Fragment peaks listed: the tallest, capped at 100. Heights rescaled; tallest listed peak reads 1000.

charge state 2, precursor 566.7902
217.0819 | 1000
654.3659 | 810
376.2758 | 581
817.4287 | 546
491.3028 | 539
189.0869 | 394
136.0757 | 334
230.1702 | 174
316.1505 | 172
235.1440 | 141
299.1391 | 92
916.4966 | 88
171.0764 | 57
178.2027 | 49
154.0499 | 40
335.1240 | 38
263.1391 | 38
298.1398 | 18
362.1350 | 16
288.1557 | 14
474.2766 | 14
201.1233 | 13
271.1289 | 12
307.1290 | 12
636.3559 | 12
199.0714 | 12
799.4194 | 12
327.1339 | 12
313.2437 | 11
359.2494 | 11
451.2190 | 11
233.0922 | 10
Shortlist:
1. SEVYYDK[TMT6plex] (prob. 99%)
PTMs: a TMT 6/10/11-plex tag on K7 | Molecular formula: C49[13C]4H78N9[15N]O17 | Explained intensity: 95% | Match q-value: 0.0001 | Order not shown by the fragments: S1-E2
Marked peaks: 136.0757 (Imm-Y) | 189.0869 (a2) | 199.0714 (b2-H2O) | 217.0819 (b2) | 230.1702 (cleaved tag) | 235.1440 (VY-CO internal) | 263.1391 (VY internal) | 288.1557 (a3) | 298.1398 (b3-H2O) | 299.1391 (YY-CO internal) | 316.1505 (b3) | 327.1339 (YY internal) | 359.2494 (y1-NH3) | 376.2758 (y1) | 474.2766 (y2-NH3) | 491.3028 (y2) | 636.3559 (y3-H2O) | 654.3659 (y3) | 799.4194 (y4-H2O) | 817.4287 (y4) | 916.4966 (y5)

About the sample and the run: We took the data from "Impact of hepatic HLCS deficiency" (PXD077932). organism=Mus musculus. Experimental condition: run type: fraction series; material: liver; genotype: Hlcs floxed; time: 24 h fasted; tmt mix: eGFP-injected control and iCre-injected Hlcs liver knockout; fraction: 1. The proteins underwent trypsin digestion. The fragmentation method was HCD, and the measurements were made on Orbitrap Fusion Lumos.